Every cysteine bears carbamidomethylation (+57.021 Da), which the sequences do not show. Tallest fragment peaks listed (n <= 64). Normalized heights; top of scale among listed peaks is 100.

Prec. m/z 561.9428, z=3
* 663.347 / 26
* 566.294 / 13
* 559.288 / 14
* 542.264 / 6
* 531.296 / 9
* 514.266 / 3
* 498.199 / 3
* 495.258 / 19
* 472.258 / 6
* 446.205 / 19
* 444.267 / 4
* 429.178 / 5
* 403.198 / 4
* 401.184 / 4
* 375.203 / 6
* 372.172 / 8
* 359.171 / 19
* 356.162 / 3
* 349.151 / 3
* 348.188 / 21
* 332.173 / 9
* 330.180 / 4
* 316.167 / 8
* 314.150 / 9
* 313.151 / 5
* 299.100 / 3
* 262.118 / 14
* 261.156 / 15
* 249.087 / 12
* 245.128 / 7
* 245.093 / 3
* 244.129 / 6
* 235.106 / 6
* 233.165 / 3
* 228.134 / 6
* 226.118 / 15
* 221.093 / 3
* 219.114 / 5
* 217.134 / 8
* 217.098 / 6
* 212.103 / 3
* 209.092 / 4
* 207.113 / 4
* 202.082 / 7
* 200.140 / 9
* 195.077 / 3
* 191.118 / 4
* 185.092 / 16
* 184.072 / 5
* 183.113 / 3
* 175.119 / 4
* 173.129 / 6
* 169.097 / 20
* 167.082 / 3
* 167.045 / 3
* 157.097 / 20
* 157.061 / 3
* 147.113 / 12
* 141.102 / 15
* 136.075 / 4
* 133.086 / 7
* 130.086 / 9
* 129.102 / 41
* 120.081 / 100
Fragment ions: y1+ 147.11, y2+ 261.16, y3+ 348.19, y4+ 495.26, y5+ 566.29, y6+ 663.35, y6++ 332.17, b2+ 185.09, b4+ 446.21, b5+ 559.29, y1-H2O+ 129.10, y1-NH3+ 130.09, y2-NH3+ 244.13, y3-H2O+ 330.18, b2-H2O+ 167.08, b3-H2O+ 314.15, b4-NH3+ 429.18, b5-NH3+ 542.26, a2+ 157.10, a5+ 531.30, int. PA-CO 141.10, int. PA 169.10, int. SN-H2O 184.07, int. AF-CO 191.12, int. NI-CO 200.14, int. SN 202.08, int. FS-CO 207.11, int. NP 212.10, int. FS-H2O 217.10, int. PF-CO 217.13, int. AF 219.11, int. NI 228.13, int. FS 235.11, int. PF 245.13, int. FN 262.12, int. PAF 316.17, int. FSN 349.15, int. PFN 359.17, int. FNI 375.20, int. PAFS 403.20, int. PFNI 472.26, imm(F) 120.08
Candidate: SPFNIFSNNPAFSNK - high, 99%
Formula: C77H110N20O23 | Calculated monoisotopic mass: 1682.8053 Da | Matched intensity: 83% | Cleavages seen: 9 of 14 | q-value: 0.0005 | Stretches of unproven order: S1-P2, F3-N4, F6-N9

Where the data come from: Protease for the digest: trypsin. Acquired with HCD fragmentation.